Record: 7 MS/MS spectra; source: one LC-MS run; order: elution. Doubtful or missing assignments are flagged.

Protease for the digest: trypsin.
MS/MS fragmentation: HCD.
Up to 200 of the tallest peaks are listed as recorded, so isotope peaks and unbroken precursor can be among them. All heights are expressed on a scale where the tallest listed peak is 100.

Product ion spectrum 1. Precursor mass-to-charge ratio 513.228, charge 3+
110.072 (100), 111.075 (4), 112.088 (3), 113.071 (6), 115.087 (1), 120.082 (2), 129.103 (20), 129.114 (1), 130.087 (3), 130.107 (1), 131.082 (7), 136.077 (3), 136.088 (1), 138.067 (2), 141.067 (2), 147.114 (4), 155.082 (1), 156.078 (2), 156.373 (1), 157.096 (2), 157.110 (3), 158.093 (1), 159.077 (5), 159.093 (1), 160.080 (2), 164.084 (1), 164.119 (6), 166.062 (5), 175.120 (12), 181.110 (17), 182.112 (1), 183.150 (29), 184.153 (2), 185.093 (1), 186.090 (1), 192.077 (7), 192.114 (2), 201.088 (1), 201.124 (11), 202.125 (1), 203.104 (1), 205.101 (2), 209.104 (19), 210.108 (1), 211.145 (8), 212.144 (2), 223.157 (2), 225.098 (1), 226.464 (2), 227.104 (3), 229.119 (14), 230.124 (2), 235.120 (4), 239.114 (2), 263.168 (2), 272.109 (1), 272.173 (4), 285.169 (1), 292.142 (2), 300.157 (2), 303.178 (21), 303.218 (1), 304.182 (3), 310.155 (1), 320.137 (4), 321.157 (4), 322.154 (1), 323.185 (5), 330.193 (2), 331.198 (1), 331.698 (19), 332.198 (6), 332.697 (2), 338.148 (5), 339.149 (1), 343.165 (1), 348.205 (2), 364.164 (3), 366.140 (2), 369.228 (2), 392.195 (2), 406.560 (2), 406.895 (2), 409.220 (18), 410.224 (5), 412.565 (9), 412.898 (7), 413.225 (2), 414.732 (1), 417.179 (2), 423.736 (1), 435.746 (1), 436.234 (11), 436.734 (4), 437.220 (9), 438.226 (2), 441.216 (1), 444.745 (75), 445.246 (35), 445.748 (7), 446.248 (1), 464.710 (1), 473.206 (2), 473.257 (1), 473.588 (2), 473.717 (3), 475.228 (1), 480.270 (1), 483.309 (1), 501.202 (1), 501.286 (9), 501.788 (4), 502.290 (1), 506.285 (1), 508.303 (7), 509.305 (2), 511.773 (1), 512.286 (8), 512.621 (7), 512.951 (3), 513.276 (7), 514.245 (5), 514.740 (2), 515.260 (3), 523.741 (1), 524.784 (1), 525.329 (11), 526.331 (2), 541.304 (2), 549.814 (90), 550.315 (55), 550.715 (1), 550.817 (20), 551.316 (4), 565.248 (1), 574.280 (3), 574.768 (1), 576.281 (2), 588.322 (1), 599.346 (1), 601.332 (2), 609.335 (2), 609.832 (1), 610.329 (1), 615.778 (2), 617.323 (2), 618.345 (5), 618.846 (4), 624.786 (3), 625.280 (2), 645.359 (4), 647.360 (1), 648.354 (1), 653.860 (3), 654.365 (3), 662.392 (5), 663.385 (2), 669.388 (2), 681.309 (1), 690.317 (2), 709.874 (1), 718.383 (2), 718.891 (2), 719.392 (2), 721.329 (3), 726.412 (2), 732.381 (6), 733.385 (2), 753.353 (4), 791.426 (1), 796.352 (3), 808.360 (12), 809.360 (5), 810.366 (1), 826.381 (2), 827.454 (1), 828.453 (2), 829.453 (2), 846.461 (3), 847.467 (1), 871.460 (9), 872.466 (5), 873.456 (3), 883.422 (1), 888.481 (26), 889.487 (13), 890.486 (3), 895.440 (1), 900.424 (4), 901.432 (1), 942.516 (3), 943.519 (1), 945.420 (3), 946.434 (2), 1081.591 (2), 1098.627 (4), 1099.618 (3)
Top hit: unknown
Precursor neutral mass: 1536.662 Da

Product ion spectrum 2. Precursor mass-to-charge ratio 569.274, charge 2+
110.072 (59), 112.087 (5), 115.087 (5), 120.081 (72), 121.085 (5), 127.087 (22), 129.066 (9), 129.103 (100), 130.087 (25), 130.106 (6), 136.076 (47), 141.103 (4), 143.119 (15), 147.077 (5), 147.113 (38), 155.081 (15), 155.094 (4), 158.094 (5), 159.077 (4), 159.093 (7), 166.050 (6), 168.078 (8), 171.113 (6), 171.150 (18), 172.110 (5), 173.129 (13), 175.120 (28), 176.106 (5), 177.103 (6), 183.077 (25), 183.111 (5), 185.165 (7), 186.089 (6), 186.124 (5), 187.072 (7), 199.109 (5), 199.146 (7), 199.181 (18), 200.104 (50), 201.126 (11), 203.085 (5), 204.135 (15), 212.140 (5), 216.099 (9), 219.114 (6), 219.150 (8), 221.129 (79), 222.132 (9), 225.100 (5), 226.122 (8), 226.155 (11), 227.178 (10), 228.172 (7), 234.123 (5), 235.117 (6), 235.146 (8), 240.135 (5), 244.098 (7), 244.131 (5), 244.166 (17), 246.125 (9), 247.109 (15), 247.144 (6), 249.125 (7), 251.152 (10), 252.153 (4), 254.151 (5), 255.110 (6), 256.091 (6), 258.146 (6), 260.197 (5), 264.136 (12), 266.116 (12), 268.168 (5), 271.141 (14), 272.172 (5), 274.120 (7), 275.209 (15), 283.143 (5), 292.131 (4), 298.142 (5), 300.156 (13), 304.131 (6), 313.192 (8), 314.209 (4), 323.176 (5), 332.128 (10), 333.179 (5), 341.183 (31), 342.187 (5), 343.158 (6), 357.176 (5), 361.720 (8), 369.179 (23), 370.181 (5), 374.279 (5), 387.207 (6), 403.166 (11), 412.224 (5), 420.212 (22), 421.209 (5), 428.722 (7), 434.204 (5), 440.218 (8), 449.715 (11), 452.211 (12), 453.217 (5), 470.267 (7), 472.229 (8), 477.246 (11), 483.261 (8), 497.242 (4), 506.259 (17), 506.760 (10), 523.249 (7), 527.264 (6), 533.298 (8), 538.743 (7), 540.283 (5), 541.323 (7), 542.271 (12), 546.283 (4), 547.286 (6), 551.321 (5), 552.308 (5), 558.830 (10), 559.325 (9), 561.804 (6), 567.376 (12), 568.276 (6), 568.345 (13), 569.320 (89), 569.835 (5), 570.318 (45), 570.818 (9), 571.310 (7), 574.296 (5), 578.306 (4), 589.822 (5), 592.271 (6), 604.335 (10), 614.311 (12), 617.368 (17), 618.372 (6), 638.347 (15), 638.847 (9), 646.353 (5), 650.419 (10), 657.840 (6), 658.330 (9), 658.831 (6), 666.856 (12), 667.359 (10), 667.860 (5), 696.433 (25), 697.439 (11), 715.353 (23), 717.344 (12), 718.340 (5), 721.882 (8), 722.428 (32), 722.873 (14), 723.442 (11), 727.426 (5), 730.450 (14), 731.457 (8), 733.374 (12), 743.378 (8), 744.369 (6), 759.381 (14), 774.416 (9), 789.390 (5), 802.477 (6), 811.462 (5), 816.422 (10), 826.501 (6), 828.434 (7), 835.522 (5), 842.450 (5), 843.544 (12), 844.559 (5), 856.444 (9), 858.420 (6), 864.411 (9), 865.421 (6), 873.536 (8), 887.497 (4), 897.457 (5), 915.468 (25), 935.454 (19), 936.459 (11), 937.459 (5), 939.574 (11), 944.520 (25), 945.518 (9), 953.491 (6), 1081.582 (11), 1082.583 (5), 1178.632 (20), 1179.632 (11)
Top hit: AEAMEAISEGK isolated at M+2 (90%)
Bond coverage: 9 of 10 | Precursor neutral mass: 1136.533 Da (M+2 peak)
Explained peaks: 129.103 y1-H2O | 130.087 y1-NH3 | 130.106 y1-H2O isotope | 147.113 y1 | 183.077 b2-H2O | 186.124 y2-H2O | 204.135 y2 | 244.131 a3 | 258.146 y5-H2O^2 | 333.179 y3 | 403.166 b4 | 420.212 y4 | 533.298 y5 | 604.335 y6 | 733.374 y7 | 864.411 y8 | 865.421 y8 isotope | 935.454 y9 | 936.459 y9 isotope | 937.459 y9 2nd isotope

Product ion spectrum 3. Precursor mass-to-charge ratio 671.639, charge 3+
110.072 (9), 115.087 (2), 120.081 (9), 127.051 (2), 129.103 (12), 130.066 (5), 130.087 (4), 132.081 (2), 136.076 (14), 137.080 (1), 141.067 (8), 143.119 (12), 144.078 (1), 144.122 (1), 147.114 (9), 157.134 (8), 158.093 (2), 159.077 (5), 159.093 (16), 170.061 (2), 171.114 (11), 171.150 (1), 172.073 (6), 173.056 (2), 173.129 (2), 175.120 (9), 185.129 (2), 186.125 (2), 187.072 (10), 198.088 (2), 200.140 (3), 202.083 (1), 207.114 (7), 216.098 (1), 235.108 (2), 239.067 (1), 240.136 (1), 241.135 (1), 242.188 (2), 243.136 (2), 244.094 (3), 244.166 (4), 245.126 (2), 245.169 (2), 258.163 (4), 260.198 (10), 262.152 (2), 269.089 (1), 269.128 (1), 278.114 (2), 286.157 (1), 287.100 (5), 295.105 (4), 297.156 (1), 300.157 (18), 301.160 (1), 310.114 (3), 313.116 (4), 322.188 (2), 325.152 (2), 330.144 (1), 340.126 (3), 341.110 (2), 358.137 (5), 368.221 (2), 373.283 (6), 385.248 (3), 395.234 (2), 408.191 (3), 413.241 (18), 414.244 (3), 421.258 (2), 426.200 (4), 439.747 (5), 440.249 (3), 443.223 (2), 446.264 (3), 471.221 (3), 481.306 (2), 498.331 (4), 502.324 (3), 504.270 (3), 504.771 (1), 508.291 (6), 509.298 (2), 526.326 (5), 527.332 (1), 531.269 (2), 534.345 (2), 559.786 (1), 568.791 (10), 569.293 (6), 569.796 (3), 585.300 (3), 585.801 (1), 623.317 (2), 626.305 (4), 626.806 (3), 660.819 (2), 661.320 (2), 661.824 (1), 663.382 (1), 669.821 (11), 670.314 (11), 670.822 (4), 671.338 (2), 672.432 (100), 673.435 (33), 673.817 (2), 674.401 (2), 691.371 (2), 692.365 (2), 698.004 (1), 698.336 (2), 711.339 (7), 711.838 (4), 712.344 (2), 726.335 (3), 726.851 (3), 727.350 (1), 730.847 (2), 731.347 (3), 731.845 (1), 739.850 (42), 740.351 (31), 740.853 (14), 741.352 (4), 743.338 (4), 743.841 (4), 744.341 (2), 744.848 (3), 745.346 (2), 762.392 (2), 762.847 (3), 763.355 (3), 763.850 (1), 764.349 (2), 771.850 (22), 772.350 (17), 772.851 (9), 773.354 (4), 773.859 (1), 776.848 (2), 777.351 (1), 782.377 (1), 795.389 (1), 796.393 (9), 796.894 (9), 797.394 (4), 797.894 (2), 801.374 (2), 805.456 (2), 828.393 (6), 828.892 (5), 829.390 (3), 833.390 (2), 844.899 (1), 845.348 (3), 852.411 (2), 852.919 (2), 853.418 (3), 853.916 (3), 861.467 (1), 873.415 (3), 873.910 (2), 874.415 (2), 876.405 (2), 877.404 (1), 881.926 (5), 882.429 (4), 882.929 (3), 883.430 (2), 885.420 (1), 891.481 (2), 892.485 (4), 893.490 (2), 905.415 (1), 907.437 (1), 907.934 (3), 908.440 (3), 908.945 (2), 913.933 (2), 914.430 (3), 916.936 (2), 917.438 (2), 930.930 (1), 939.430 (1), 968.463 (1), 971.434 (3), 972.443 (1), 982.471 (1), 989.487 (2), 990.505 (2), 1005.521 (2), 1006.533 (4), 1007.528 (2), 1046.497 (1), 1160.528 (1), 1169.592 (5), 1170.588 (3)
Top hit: ADGNLGM[Oxidation]SDEEVRDFVSR (75%)
Precursor neutral mass: 2011.895 Da
Explained peaks: 120.081 imm. F | 158.093 y1-NH3 | 159.077 a2 | 175.120 y1 | 187.072 b2 | 216.098 a3 | 244.094 b3 | 245.126 y2-NH3 | 262.152 y2 | 287.100 internal DGN | 330.144 a4 | 340.126 b4-H2O | 341.110 b4-NH3 | 358.137 b4 | 439.747 y7^2 | 440.249 y7^2 isotope | 471.221 b5 | 504.270 y8^2 | 504.771 y8^2 isotope | 508.291 y4 | 509.298 y4 isotope | 559.786 y9-H2O^2 | 568.791 y9^2 | 569.293 y9^2 isotope | 569.796 y9^2 2nd isotope | 623.317 y5 | 626.305 y10^2 | 626.806 y10^2 isotope | 660.819 y11-H2O^2 | 661.320 y11-H2O^2 isotope | 661.824 y11-H2O^2 2nd isotope | 669.821 y11^2 | 711.339 y12-CH4SO^2 | 711.838 y12-CH4SO^2 isotope | 712.344 y12-CH4SO^2 2nd isotope | 739.850 y13-CH4SO^2 | 740.351 y13-CH4SO^2 isotope | 740.853 y13-CH4SO^2 2nd isotope | 741.352 y13-CH4SO^2 3rd isotope | 743.338 y12^2 | 743.841 y12^2 isotope | 744.341 y12^2 2nd isotope | 744.848 y12^2 3rd isotope | 762.392 y6-NH3 | 762.847 y13-H2O^2 | 763.355 y13-H2O^2 isotope | 763.850 y13-H2O^2 2nd isotope | 764.349 y13-H2O^2 3rd isotope | 771.850 y13^2 | 772.350 y13^2 isotope | 772.851 y13^2 2nd isotope | 773.354 y13^2 3rd isotope | 796.393 y14-CH4SO^2 | 796.894 y14-CH4SO^2 isotope | 797.394 y14-CH4SO^2 2nd isotope | 797.894 y14-CH4SO^2 3rd isotope | 828.393 y14^2 | 828.892 y14^2 isotope | 829.390 y14^2 2nd isotope | 853.418 y15-CH4SO^2 | 853.916 y15-CH4SO^2 isotope | 861.467 y7-NH3 | 876.405 y15-H2O^2 | 881.926 y16-CH4SO^2 | 882.429 y16-CH4SO^2 isotope | 882.929 y16-CH4SO^2 2nd isotope | 883.430 y16-CH4SO^2 3rd isotope | 885.420 y15^2 | 905.415 y16-NH3^2 | 913.933 y16^2 | 914.430 y16^2 isotope | 971.434 y17^2 | 990.505 y8-NH3

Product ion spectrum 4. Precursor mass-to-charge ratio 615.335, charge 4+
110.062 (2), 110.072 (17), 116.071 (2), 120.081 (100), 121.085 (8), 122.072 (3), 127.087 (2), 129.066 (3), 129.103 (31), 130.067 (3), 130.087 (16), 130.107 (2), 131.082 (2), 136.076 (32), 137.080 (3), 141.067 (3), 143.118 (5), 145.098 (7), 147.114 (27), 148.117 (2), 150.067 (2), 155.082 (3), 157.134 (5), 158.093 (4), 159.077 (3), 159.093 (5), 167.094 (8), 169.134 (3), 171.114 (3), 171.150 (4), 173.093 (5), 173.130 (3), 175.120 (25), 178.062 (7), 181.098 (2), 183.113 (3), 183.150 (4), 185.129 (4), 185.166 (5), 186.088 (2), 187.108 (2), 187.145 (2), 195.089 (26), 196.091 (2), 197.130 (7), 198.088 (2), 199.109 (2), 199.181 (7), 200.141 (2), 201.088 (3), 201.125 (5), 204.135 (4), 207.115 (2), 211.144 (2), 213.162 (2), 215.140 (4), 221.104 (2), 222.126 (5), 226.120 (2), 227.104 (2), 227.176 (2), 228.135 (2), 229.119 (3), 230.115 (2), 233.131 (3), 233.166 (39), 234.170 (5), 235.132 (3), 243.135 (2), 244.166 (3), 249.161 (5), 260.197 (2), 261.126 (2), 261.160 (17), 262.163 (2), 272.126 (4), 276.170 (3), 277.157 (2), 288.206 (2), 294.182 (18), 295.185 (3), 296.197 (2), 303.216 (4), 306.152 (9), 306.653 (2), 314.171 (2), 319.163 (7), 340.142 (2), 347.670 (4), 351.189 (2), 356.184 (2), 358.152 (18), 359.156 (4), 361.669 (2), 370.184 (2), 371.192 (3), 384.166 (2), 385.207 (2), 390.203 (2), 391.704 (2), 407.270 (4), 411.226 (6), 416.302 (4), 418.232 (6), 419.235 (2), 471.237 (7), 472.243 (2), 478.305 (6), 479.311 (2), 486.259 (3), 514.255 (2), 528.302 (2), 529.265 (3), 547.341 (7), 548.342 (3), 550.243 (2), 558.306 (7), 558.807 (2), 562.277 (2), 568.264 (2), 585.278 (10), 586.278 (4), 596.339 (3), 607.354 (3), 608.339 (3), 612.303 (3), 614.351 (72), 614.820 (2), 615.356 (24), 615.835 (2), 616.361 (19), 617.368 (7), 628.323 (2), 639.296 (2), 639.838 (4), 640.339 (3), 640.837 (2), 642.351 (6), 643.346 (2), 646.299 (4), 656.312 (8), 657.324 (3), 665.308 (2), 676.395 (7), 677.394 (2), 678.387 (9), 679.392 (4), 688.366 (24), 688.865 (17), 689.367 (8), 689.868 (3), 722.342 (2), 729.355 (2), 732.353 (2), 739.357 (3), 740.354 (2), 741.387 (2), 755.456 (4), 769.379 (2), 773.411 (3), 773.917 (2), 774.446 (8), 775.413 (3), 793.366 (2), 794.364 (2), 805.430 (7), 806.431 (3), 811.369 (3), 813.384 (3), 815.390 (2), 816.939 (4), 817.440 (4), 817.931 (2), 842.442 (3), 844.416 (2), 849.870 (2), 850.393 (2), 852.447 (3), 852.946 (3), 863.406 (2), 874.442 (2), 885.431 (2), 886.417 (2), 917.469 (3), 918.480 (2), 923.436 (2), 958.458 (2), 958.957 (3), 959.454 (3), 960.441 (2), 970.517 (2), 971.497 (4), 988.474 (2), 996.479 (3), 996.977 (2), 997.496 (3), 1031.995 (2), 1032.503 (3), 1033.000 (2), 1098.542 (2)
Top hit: KAEEALLASGLPYTIVRPGGMER (99%)
Bond coverage: 12 of 22 | Precursor neutral mass: 2457.311 Da
Explained peaks: 136.076 imm. Y | 137.080 imm. Y isotope | 158.093 y1-NH3 | 175.120 y1 | 183.113 b2-NH3 | 200.141 b2 | 221.104 b4-NH3^2 | 529.265 b5 | 558.306 y10^2 | 558.807 y10^2 isotope | 614.351 a6 | 615.356 a6 isotope | 616.361 a6 2nd isotope | 617.368 a6 3rd isotope | 639.838 y11^2 | 640.339 y11^2 isotope | 640.837 y11^2 2nd isotope | 642.351 b6 | 646.299 y6 | 688.366 y12^2 | 688.865 y12^2 isotope | 689.367 y12^2 2nd isotope | 689.868 y12^2 3rd isotope | 773.411 y14^2 | 773.917 y14^2 isotope | 816.939 y15^2 | 817.440 y15^2 isotope | 852.447 y16^2 | 852.946 y16^2 isotope | 970.517 b10

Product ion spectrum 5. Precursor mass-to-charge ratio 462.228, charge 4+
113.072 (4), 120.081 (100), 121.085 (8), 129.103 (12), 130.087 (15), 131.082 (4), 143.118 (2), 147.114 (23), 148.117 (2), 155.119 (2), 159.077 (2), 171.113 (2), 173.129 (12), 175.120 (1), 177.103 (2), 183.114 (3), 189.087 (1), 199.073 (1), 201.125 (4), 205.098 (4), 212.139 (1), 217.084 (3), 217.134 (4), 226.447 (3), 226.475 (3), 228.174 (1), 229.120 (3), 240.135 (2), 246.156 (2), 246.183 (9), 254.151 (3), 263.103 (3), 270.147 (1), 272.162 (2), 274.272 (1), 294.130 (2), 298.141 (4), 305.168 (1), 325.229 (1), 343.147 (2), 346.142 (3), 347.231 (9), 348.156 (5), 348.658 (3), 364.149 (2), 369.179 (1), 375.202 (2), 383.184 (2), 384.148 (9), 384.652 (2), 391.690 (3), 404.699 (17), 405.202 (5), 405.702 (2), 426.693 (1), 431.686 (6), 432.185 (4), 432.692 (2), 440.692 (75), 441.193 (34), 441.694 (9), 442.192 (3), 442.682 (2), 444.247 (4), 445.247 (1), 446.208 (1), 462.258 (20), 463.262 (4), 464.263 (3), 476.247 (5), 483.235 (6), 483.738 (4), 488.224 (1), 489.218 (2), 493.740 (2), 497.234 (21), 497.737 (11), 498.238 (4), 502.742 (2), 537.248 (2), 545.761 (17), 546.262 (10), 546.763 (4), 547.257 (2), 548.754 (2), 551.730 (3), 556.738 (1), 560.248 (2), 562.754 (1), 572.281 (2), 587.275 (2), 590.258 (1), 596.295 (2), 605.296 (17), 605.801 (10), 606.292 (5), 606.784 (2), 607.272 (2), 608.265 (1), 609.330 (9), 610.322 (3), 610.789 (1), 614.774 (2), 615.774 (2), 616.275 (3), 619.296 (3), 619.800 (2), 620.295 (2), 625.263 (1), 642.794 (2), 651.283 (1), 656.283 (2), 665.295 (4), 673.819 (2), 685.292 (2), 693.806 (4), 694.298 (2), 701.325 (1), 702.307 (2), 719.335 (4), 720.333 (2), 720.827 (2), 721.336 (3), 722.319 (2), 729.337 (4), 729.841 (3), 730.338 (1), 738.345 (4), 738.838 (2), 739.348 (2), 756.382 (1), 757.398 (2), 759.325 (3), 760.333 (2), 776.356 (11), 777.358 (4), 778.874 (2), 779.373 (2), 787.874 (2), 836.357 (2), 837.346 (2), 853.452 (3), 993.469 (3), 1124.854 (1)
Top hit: LGTVEVQDLPFFDTVK, carrying a calcium ion in place of two protons (+37.947 Da) at an undetermined site (45%); else IGTVEVQDLPFFDTVK and a calcium ion in place of two protons (+37.947 Da), position not fixed by the fragments (45%)
I/L variants: identical fragment masses.
Precursor neutral mass: 1844.883 Da
Explained peaks for the leading candidate: 120.081 imm. F | 121.085 imm. F isotope | 129.103 y1-H2O | 130.087 y1-NH3 | 143.118 a2 | 147.114 y1 | 148.117 y1 isotope | 171.113 b2 | 228.174 y2-H2O | 246.183 y2 | 254.151 b3-H2O | 272.162 b3 | 305.168 y5^2 | 346.142 internal FDT-H2O | 347.231 y3 | 364.149 internal FDT | 444.247 y4-H2O | 445.247 y4-H2O isotope | 560.248 y9^2 | 609.330 y5 | 615.774 y10-NH3^2 | 616.275 y10-NH3^2 isotope | 673.819 y11^2 | 729.337 y12-H2O^2 | 729.841 y12-H2O^2 isotope | 730.338 y12-H2O^2 2nd isotope | 738.345 y12^2 | 756.382 y6 | 778.874 y13-H2O^2 | 779.373 y13-H2O^2 isotope | 787.874 y13^2 | 853.452 y7 | 993.469 b9

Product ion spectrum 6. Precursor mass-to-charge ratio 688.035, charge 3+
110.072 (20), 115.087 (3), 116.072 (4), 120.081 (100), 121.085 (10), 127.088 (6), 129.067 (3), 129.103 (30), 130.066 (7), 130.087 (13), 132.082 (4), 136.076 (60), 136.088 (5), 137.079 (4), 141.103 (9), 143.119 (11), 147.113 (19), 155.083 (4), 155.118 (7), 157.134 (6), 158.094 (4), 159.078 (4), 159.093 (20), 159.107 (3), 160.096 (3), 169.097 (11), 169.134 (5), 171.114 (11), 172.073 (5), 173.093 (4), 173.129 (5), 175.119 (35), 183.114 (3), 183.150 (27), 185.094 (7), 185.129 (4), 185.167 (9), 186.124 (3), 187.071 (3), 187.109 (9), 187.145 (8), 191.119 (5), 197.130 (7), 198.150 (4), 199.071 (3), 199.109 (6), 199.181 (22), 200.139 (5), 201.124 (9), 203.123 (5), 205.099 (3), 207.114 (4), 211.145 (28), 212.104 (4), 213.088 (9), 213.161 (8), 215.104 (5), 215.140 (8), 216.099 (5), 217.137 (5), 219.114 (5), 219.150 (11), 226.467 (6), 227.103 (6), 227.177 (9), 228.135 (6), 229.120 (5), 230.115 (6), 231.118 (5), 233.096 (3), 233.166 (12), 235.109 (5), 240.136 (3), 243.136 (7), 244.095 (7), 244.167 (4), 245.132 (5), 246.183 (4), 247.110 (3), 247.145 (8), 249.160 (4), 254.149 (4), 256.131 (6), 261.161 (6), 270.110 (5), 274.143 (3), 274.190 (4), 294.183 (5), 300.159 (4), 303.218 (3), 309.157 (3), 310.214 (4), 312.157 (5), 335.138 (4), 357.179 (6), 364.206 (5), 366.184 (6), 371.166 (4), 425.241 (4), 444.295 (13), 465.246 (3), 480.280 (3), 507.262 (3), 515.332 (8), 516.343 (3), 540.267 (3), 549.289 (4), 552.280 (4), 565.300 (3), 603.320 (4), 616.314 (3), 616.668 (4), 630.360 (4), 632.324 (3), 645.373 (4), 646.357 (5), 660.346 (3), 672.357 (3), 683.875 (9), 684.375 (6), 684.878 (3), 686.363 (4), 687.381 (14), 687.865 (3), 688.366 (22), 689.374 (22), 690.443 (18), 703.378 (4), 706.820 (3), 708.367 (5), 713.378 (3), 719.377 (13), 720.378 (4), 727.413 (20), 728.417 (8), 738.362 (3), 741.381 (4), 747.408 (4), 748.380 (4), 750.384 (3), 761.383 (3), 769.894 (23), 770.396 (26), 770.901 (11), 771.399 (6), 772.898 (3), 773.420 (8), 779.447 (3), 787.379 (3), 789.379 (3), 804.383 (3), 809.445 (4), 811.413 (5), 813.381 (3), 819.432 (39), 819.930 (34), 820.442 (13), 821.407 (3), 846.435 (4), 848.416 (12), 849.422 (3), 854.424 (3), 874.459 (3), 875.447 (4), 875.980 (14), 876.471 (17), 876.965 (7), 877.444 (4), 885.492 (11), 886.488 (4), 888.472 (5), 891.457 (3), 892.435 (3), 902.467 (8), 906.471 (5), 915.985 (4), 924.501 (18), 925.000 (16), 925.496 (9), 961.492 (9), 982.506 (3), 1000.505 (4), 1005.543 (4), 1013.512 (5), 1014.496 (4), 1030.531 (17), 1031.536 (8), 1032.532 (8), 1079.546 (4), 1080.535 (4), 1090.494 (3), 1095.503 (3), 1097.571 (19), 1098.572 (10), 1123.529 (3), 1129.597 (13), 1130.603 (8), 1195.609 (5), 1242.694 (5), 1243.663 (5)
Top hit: VDPLVGDLLSGVQTSDVGIR plus a sodium ion in place of a proton (+21.982 Da), site not determined (40%)
Precursor neutral mass: 2061.083 Da
Explained peaks: 158.094 y1-NH3 | 175.119 y1 | 187.109 a2 | 215.104 b2 | 312.157 b3 | 425.241 b4 | 444.295 y4 | 616.668 y18^3 | 646.357 y6 | 741.381 y14^2 | 747.408 y7 | 761.383 y15-NH3^2 | 769.894 y15^2 | 770.396 y15^2 isotope | 770.901 y15^2 2nd isotope | 771.399 y15^2 3rd isotope | 819.432 y16^2 | 819.930 y16^2 isotope | 875.980 y17^2 | 915.985 y18-NH3^2 | 924.501 y18^2 | 925.000 y18^2 isotope | 925.496 y18^2 2nd isotope

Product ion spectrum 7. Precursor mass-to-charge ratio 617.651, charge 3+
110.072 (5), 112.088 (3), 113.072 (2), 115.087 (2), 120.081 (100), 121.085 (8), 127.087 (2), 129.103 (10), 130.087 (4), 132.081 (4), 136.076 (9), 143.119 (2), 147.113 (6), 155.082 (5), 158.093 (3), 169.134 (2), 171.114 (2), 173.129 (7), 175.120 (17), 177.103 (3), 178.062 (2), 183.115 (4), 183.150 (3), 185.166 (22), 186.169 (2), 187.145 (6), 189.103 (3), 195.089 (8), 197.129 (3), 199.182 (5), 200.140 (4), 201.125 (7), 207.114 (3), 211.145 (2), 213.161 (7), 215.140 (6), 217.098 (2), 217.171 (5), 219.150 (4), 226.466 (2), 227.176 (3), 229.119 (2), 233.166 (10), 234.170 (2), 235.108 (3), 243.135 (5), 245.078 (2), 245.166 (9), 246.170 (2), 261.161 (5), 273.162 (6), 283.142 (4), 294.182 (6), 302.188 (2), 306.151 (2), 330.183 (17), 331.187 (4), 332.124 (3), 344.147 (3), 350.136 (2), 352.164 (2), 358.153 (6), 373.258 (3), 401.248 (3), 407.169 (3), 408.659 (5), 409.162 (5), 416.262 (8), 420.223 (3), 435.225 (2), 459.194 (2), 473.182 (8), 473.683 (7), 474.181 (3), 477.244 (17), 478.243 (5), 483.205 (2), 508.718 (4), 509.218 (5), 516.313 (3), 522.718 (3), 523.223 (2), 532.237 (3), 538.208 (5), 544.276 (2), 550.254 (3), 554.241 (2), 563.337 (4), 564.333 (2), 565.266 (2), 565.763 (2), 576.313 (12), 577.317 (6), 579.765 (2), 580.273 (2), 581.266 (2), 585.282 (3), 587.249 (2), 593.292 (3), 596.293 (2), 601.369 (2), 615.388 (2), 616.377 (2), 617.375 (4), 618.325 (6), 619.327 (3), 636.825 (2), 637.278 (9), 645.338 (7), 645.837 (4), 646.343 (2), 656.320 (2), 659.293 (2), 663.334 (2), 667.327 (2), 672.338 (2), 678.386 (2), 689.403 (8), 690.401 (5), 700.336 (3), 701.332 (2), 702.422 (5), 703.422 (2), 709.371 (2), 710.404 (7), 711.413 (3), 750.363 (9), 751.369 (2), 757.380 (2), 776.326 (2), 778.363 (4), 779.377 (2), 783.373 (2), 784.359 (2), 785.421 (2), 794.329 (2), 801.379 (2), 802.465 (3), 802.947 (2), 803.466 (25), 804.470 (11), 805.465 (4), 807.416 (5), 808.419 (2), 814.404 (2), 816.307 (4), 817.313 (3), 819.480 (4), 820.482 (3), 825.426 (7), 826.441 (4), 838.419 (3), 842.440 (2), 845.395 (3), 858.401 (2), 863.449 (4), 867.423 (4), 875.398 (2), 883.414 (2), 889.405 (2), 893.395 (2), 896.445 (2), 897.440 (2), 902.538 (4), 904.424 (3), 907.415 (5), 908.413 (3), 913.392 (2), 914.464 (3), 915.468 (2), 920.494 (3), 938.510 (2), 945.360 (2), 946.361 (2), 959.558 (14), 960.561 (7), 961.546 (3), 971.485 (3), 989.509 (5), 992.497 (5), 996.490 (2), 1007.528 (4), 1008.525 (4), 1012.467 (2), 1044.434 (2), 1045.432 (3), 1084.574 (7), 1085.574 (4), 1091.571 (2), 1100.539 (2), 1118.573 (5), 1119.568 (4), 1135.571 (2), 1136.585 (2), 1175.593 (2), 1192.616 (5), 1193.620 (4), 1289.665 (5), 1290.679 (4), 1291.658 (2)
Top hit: IVDSFPGQSID[Dehydrated]FFGALR (45%); else IVDSFPGQS[Dehydrated]IDFFGALR (40%)
Localization is not certain.
Precursor neutral mass: 1849.931 Da
Explained peaks for the leading candidate: 112.088 imm. R-NH3 | 120.081 imm. F | 121.085 imm. F isotope | 158.093 y1-NH3 | 175.120 y1 | 185.166 a2 | 186.169 a2 isotope | 213.161 b2 | 283.142 internal PGQ | 332.124 internal DSF-H2O | 350.136 internal DSF | 416.262 y4 | 544.276 b5-H2O | 563.337 y5 | 580.273 internal PGQSID[Dehydrated] | 636.825 y12-NH3^2 | 645.338 y12^2 | 645.837 y12^2 isotope | 646.343 y12^2 2nd isotope | 710.404 y6 | 711.413 y6 isotope | 807.416 y7 | 808.419 y7 isotope | 920.494 y8 | 989.509 y9-H2O | 1007.528 y9 | 1008.525 y9 isotope | 1118.573 y10-NH3 | 1119.568 y10-NH3 isotope | 1175.593 y11-NH3 | 1192.616 y11 | 1193.620 y11 isotope | 1289.665 y12